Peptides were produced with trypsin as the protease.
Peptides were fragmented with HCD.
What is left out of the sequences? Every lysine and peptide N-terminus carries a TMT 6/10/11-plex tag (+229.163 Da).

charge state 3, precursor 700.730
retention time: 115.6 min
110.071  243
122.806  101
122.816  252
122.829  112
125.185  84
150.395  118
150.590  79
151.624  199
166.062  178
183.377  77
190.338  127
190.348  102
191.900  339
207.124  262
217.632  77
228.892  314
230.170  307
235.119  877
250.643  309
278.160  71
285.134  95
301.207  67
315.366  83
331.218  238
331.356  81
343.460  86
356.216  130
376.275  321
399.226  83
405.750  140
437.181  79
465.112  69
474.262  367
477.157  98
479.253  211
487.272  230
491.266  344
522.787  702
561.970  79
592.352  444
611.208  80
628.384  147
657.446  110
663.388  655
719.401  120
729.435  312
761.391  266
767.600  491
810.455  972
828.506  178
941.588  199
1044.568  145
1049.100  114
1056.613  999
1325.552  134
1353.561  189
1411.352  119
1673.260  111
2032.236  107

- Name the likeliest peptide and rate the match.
  TPSLTVIDPHFATDK
Confidence: high, 99%
Not ruled out: none

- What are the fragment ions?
  1056.61  b8
810.46  y5
235.12  internal PH
522.79  y7^2
663.39  y4
592.35  y3
474.26  y6^2
376.28  y1
729.44  b5
230.17  whole tag
207.12  internal PH-CO
110.07  Imm-H
331.22  b1
941.59  b7
828.51  b6
628.38  b4
1044.57  y7
719.40  b11^2
285.13  internal HF
399.23  internal PSLT

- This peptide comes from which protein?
  ABC transporter substrate-binding protein/permease (BWR10_13795, A0A0E3CPV2), residues 213 to 227.

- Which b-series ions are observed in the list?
  b1, b4, b5, b6, b7, b8 and b11.